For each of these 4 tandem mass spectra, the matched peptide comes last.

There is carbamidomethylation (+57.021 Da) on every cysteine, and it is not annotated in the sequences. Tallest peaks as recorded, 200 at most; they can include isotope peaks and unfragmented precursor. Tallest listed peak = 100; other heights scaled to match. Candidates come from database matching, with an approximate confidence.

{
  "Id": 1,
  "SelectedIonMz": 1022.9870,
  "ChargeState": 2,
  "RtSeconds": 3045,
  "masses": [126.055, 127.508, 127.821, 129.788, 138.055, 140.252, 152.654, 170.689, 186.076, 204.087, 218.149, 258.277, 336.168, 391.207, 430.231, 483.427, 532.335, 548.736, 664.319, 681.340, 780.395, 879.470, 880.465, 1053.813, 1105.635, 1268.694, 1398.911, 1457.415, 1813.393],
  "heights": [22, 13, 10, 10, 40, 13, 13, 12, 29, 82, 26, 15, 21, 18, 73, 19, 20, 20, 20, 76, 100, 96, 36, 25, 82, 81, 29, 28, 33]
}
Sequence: TDEDNAMYLLVVNHPDAK (fairly confident)
Mods: none | Neutral mass: 2043.959 Da
Assignments:
y2 +AK	218.149
y4 +PD	430.231
y6 +NH	681.340
y7 +V	780.395
y8 +V	879.470
y10 +LL	1105.635
y11 +Y	1268.694

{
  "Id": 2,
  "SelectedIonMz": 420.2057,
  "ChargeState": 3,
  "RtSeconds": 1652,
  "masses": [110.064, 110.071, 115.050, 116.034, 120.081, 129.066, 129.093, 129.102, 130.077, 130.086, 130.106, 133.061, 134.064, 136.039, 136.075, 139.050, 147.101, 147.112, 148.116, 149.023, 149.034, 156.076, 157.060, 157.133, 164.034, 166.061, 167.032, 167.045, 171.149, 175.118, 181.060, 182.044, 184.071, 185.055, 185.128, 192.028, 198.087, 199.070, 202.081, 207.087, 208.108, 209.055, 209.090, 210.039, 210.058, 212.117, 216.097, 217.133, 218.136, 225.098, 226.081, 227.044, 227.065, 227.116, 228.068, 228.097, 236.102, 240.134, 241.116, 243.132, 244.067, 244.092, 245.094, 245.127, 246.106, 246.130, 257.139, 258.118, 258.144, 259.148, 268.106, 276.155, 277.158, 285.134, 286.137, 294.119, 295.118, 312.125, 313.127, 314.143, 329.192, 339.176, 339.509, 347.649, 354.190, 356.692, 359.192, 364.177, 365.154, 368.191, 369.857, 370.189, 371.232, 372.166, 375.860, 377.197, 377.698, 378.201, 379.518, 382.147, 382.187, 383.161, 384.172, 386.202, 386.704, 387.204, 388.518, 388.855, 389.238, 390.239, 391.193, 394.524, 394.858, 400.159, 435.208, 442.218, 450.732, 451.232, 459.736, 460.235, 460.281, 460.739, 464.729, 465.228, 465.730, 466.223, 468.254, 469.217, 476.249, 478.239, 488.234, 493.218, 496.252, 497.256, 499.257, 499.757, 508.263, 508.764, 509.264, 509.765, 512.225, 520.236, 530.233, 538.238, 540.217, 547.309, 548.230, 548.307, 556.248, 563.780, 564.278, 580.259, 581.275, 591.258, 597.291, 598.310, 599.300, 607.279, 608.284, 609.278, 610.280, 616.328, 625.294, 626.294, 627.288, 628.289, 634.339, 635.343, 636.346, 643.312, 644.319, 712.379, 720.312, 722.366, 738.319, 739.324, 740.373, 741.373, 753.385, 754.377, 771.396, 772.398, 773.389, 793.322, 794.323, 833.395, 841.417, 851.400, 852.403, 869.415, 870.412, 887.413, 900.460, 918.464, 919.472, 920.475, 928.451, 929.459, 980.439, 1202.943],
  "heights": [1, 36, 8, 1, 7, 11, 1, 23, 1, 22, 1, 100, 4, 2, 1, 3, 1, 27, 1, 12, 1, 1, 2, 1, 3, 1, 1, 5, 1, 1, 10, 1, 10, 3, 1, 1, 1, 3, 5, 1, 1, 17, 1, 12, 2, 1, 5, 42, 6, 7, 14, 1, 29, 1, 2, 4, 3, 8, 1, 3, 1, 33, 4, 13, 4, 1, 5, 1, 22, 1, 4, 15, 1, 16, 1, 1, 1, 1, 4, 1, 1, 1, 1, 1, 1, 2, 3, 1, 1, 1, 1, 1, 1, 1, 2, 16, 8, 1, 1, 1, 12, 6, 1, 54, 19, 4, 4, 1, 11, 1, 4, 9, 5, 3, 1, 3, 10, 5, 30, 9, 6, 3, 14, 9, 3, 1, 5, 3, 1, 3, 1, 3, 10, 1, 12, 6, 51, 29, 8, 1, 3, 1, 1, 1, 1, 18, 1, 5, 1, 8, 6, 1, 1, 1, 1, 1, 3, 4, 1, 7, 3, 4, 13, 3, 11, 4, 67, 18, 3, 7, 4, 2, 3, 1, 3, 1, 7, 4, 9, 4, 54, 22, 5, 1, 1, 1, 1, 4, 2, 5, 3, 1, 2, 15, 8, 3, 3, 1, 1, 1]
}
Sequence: DQPFHSSALEK (confident)
Mods: none | Neutral mass: 1257.595 Da
Assignments:
y1 +K	147.112
y2 +E	276.155
y3 +L	389.238
y5 +SA	547.309
y6 +S	634.339
y7 +H	771.396
y7(2+)	386.202
y8 +F	918.464
y8(2+)	459.736
y9(2+) +P	508.263
y9(3+)	339.176
b2 +DQ	244.092
y1-H2O	129.102
y1-NH3	130.086
y2-H2O	258.144
y6-H2O	616.328
y7-H2O	753.385
y7-NH3	754.377
y7-H2O(2+)	377.197
y8-H2O	900.460
y8-H2O(2+)	450.732
y9-H2O(2+)	499.257
y10-NH3(2+)	563.780
b2-H2O	226.081
b2-NH3	227.065
b6-H2O(2+)	347.649
a2	216.097
internal-AL-CO	157.133
internal-AL	185.128
internal-HS-H2O	207.087
internal-PF-CO	217.133
internal-HS	225.098
internal-SSA-H2O	228.097
internal-LE	243.132
internal-PF	245.127
internal-SSA	246.106
internal-FH-CO	257.139
internal-FH	285.134
internal-SSAL	359.192
internal-FHS	372.166
internal-PFH	382.187
internal-PFHS	469.217
internal-PFHSS	556.248
internal-PFHSSA	627.288
imm H	110.071
imm F	120.081
y1-H2O 13C	130.106
y1 13C	148.116
internal-PF-CO 13C	218.136
b2-NH3 13C	228.068
b2 13C	245.094
internal-PF 13C	246.130
y2-H2O 13C	259.148
y2 13C	277.158
internal-FH 13C	286.137
y7-H2O(2+) 13C	377.698
y7-H2O(2+) 13C2	378.201
y7(2+) 13C	386.704
y7(2+) 13C2	387.204
y3 13C	390.239
y8-H2O(2+) 13C	451.232
y8(2+) 13C	460.235
y8(2+) 13C2	460.739
y9-H2O(2+) 13C	499.757
y9(2+) 13C	508.764
y9(2+) 13C2	509.264
y9(2+) 13C3	509.765
y5 13C	548.307
y10-NH3(2+) 13C	564.278
internal-PFHSSA 13C	628.289
y6 13C	635.343
y6 13C2	636.346
y7 13C	772.398
y8 13C	919.472
y8 13C2	920.475

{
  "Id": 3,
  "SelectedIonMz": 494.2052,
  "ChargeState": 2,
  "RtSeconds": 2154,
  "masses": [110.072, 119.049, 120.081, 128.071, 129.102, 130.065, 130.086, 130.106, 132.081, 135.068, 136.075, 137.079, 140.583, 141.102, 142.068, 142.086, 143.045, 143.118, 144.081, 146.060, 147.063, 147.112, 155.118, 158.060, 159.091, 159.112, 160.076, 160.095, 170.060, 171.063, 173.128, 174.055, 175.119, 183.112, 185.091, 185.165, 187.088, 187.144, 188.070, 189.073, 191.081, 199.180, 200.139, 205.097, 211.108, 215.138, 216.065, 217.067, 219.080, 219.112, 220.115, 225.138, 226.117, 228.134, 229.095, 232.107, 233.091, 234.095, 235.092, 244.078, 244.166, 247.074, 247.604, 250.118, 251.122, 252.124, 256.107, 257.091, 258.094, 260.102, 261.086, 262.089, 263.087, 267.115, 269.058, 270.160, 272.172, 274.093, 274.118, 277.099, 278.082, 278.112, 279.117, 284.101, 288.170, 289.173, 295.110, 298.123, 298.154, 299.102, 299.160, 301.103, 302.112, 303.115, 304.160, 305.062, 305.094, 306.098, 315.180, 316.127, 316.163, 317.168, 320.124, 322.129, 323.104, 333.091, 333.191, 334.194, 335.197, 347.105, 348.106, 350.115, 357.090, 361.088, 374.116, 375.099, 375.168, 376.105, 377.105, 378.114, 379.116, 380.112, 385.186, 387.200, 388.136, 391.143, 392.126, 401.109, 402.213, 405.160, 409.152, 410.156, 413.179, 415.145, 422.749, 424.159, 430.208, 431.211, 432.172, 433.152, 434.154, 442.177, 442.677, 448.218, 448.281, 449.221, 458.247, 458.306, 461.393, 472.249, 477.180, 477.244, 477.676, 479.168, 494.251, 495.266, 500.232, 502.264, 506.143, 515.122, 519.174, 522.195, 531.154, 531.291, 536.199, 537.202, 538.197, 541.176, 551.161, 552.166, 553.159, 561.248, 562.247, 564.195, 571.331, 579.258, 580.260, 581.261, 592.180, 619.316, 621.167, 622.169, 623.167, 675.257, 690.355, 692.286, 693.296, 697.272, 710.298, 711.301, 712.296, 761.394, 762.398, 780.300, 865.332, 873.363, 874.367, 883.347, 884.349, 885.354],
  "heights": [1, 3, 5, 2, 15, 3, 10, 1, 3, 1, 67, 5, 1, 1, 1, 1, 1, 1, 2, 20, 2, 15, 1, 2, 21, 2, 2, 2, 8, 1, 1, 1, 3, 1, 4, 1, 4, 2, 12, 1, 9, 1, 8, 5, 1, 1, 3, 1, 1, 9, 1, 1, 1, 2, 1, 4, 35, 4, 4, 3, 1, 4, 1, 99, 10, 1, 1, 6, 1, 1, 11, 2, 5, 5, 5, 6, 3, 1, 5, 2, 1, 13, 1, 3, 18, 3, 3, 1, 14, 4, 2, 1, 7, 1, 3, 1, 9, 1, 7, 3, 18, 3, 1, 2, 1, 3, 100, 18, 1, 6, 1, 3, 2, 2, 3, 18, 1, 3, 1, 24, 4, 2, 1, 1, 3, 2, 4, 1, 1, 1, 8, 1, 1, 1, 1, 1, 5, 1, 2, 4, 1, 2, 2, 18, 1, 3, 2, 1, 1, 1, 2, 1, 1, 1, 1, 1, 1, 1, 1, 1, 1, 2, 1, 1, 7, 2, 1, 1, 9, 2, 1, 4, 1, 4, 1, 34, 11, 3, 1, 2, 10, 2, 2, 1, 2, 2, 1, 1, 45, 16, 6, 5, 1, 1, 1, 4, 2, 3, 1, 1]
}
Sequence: NYMMDWK (confident)
Mods: none | Neutral mass: 986.396 Da
Assignments:
y1 +K	147.112
y2 +W	333.191
y3 +D	448.218
y4 +M	579.258
y5 +M	710.298
y6 +Y	873.363
b2 +NY	278.112
b3 +M	409.152
y1-H2O	129.102
y1-NH3	130.086
y2-H2O	315.180
y2-NH3	316.163
y3-H2O	430.208
y4-H2O	561.248
y5-H2O	692.286
b2-H2O	260.102
b2-NH3	261.086
b3-H2O	391.143
b3-NH3	392.126
a2	250.118
internal-MD-CO	219.080
internal-MM-CO	235.092
internal-MD	247.074
internal-MM	263.087
internal-YM-CO	267.115
internal-DW-CO	274.118
internal-YM	295.110
internal-DW	302.112
internal-MMD	378.114
internal-MDW	433.152
internal-YMMD	541.176
internal-MMDW	564.195
imm Y	136.075
imm W	159.091
y1-H2O 13C	130.106
imm Y 13C	137.079
imm W 13C	160.095
a2 13C	251.122
a2 13C2	252.124
b2-NH3 13C	262.089
b2 13C	279.117
internal-DW 13C	303.115
y2-NH3 13C	317.168
y2 13C	334.194
y2 13C2	335.197
internal-MMD 13C	379.116
b3 13C	410.156
y3-H2O 13C	431.211
internal-MDW 13C	434.154
y3 13C	449.221
y4-H2O 13C	562.247
y4 13C	580.260
y4 13C2	581.261
y5 13C	711.301
y6 13C	874.367

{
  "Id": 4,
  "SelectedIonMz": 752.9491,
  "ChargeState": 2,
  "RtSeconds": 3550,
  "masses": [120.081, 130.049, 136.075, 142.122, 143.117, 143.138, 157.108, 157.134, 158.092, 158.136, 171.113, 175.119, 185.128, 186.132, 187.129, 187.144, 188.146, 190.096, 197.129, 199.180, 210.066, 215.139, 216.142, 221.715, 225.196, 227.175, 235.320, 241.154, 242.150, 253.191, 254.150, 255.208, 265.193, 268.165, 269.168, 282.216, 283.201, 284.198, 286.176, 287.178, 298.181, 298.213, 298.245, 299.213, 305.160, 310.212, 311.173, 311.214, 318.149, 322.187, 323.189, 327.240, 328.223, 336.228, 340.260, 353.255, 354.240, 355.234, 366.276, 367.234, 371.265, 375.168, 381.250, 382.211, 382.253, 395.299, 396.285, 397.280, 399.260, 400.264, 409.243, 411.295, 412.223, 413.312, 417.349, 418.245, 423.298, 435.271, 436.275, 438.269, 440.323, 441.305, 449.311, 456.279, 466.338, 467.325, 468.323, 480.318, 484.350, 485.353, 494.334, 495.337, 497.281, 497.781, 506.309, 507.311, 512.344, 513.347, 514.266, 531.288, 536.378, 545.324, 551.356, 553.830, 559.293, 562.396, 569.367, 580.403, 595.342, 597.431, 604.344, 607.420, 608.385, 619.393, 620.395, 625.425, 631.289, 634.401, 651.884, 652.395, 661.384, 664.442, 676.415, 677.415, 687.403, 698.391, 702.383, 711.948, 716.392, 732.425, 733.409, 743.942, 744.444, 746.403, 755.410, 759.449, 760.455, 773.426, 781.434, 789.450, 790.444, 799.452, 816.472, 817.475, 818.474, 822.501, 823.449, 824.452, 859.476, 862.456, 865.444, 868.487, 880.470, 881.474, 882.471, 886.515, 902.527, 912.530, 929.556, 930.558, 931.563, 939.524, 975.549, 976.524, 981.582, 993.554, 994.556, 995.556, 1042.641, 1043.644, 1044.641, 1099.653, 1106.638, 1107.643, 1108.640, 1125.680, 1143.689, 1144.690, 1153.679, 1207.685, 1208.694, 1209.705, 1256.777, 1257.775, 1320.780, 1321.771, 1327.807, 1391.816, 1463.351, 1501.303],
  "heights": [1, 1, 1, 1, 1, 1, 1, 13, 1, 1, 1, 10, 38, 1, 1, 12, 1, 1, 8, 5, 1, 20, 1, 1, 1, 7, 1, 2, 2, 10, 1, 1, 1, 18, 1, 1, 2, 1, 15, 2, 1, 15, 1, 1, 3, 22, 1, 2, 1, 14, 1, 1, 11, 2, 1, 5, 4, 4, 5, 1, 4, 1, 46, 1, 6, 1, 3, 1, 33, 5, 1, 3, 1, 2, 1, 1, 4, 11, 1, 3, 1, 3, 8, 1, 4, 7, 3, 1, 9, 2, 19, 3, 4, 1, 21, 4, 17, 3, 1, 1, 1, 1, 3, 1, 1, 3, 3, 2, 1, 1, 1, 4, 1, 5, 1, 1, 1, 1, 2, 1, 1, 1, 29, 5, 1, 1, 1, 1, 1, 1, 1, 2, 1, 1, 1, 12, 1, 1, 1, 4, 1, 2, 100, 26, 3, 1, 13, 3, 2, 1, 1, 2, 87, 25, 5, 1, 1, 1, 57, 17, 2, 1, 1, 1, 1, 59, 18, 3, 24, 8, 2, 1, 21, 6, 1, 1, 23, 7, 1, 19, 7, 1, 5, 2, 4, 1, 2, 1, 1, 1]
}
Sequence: IALTLLGM[Oxidation]GLALFR (confident)
Mods: oxidation on M8 | Neutral mass: 1503.884 Da
Assignments:
y1 +R	175.119
y2 +F	322.187
y3 +L	435.271
y4 +A	506.309
y5 +L	619.393
y6 +G	676.415
y7 +M[Oxidation]	823.449
y8 +G	880.470
y9 +L	993.554
y9(2+)	497.281
y10 +L	1106.638
y11 +T	1207.685
y11(2+)	604.344
y12 +L	1320.780
y13 +A	1391.816
b2 +IA	185.128
b3 +L	298.213
b4 +T	399.260
b5 +L	512.344
b6 +L	625.425
b9 +GM[Oxidation]G	886.515
y1-H2O	157.108
y1-NH3	158.092
y2-NH3	305.160
y3-NH3	418.245
y7-CH4SO	759.449
y8-CH4SO	816.472
y9-CH4SO	929.556
y9-NH3	976.524
y10-CH4SO	1042.641
y11-CH4SO	1143.689
y11-H2O(2+)	595.342
y12-CH4SO	1256.777
y12-H2O(2+)	651.884
y13-CH4SO	1327.807
y13-H2O(2+)	687.403
b4-H2O	381.250
b5-H2O	494.334
b6-H2O	607.420
b7-H2O	664.442
b10-H2O	981.582
a2	157.134
a4	371.265
a5	484.350
a6	597.431
precursor-H2O(2+)	743.942
internal-LG-CO	143.117
internal-LG	171.113
internal-LT-CO	187.144
internal-LT-H2O	197.129
internal-LL-CO	199.180
internal-LT	215.139
internal-LL	227.175
internal-GLA	242.150
internal-ALT-H2O	268.165
internal-LLG	284.198
internal-ALT	286.176
internal-LTL-H2O	310.212
internal-LGM[Oxidation]	318.149
internal-LTL	328.223
internal-GLAL	355.234
internal-LGM[Oxidation]G	375.168
internal-LTLL	441.305
imm F	120.081
a2 13C	158.136
b2 13C	186.132
internal-LT-CO 13C	188.146
internal-LT 13C	216.142
internal-ALT-H2O 13C	269.168
internal-ALT 13C	287.178
b3 13C	299.213
internal-LTL-H2O 13C	311.214
y2 13C	323.189
b4-H2O 13C	382.253
b4 13C	400.264
y3 13C	436.275
a5 13C	485.353
b5-H2O 13C	495.337
y9(2+) 13C	497.781
y4 13C	507.311
b5 13C	513.347
y5 13C	620.395
y6 13C	677.415
precursor-H2O(2+) 13C	744.444
y7-CH4SO 13C	760.455
y8-CH4SO 13C	817.475
y8-CH4SO 13C2	818.474
y7 13C	824.452
y8 13C	881.474
y8 13C2	882.471
y9-CH4SO 13C	930.558
y9-CH4SO 13C2	931.563
y9 13C	994.556
y9 13C2	995.556
y10-CH4SO 13C	1043.644
y10-CH4SO 13C2	1044.641
y10 13C	1107.643
y10 13C2	1108.640
y11-CH4SO 13C	1144.690
y11 13C	1208.694
y11 13C2	1209.705
y12-CH4SO 13C	1257.775

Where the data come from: The sample was obtained from Homo sapiens. Fragmentation technique: HCD.